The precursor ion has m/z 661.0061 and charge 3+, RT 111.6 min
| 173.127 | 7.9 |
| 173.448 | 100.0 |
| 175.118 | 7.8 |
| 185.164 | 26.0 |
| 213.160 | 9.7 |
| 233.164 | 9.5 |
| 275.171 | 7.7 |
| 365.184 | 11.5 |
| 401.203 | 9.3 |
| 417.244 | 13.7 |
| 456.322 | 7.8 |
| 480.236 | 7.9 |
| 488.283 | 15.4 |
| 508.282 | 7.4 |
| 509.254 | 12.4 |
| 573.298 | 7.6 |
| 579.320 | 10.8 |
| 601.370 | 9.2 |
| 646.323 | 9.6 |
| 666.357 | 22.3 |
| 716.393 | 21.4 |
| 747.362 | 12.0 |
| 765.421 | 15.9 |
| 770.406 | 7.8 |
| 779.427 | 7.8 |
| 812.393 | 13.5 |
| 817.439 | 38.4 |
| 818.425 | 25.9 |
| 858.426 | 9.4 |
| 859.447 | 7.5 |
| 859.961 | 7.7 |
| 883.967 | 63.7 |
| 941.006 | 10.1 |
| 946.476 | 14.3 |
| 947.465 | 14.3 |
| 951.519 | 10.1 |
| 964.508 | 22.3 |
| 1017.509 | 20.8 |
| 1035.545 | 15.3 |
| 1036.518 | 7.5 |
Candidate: LPSGYQTAQAFTDLAAAQK (confidence 99%)
Modified residues: none
Molecular formula: C88H137N23O29
Error: +0.6 ppm
Order not shown by the fragments: L1-Q6, A8-Q9, Q18-K19
Fragment assignments:
- 275.171: y2
- 401.203: int TDLA
- 417.244: y4
- 488.283: y5
- 573.298: y11-H2O++
- 601.370: y6
- 646.323: b6
- 716.393: y7
- 747.362: b7
- 817.439: y8
- 946.476: b9
- 947.465: y9-NH3
- 964.508: y9
- 1017.509: b10
- 1035.545: y10

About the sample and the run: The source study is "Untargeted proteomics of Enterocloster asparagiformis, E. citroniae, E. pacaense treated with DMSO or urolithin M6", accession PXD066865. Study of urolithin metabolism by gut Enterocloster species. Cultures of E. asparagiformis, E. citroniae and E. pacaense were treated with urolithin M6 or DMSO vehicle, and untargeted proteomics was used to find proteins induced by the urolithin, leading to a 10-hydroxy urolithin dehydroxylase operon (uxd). Sample conditions: material: cell lysate; treatment: vehicle (DMSO); time: 4 h. Protein digestion was performed with trypsin. Acquisition instrument: Orbitrap Fusion.